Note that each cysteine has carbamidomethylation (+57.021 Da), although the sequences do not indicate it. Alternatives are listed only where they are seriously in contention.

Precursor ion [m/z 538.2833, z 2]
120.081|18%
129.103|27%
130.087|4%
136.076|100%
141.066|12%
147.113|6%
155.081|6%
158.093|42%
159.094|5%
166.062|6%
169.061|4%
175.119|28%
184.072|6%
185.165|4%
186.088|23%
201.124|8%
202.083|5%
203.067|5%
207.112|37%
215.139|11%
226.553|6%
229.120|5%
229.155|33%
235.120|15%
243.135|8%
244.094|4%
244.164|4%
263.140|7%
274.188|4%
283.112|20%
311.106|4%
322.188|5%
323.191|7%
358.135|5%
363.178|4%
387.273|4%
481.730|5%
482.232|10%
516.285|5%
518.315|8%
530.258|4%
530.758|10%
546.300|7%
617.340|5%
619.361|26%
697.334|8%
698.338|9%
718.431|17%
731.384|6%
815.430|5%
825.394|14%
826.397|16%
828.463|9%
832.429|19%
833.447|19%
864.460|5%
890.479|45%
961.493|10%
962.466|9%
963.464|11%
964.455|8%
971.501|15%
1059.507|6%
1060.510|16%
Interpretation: NAGDVTMIVR
Confidence: secure, 99%
Modified residues: none
Molecular formula: C44H78N14O15S
Theoretical neutral mass: 1074.5492 Da
Bonds covered: 7 of 9
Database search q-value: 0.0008
Protein match: Beta sliding clamp (Ferpe_1608, H9UDS4)
Position in protein: 227-236
Neutral mass: 1074.552 Da
Specificity: one end was not made by the enzyme
Order not fixed by the main ion series: N1-A2, G3-D4
Peak identities:
158.093,a2
159.094,a2 13C
169.061,b2-17
175.119,y1
186.088,b2
244.094,AGD internal
274.188,y2
358.135,b4
387.273,y3
518.315,y4
619.361,y5
718.431,y6
890.479,y8

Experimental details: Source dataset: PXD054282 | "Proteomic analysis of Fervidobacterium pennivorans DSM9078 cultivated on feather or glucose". Sample source (organism): Fervidobacterium pennivorans DSM 9078. The study asks which enzymes the thermophilic anaerobe Fervidobacterium pennivorans DSM 9078 uses to degrade chicken feather keratin. Cells were grown with feather or glucose as the sole carbon source, and both the cellular proteome and the exoproteome were analysed by label-free shotgun proteomics. Sample conditions: strain: DSM 9078; genome: CP003260. Digest: trypsin. The spectra were recorded on Orbitrap Exploris 480.